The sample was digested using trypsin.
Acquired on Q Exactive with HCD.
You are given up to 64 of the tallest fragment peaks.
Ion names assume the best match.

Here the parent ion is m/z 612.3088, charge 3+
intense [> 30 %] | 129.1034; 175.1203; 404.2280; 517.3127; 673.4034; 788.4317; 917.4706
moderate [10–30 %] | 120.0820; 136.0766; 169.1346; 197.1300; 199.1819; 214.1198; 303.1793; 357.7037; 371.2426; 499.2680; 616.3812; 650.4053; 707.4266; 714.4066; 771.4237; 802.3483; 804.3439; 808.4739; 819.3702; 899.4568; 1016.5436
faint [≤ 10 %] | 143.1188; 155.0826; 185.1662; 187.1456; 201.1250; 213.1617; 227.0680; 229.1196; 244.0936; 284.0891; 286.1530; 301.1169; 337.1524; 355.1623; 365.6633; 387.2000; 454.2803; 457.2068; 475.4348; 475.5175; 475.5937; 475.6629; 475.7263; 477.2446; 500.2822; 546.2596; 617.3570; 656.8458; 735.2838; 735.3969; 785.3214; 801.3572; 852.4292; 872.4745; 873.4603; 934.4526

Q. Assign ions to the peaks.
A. y4 at 517.31; y6 at 673.40; y7 at 788.43; y3 at 404.23; y8 at 917.47; y1 at 175.12; imm F at 120.08; y5 at 616.38; y2 at 303.18; y8-H2O at 899.46; y9 at 1016.54; b8-NH3 at 802.35; b2 at 214.12; b8 at 819.37; VL-CO internal at 185.17; VE internal at 229.12; VE-CO internal at 201.13; b4 at 457.21; b8-H2O at 801.36; NE internal at 244.09; y3-NH3 at 387.20; y2-NH3 at 286.15; NEG internal at 301.12; y4-NH3 at 500.28; VL internal at 213.16

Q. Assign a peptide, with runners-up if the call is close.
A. VNNEGFSAVEDGVLTQR (99%)

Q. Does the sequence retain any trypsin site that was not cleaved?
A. None present.

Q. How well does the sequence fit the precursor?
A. m/z (calc) = 612.3025; error = +10.3 ppm.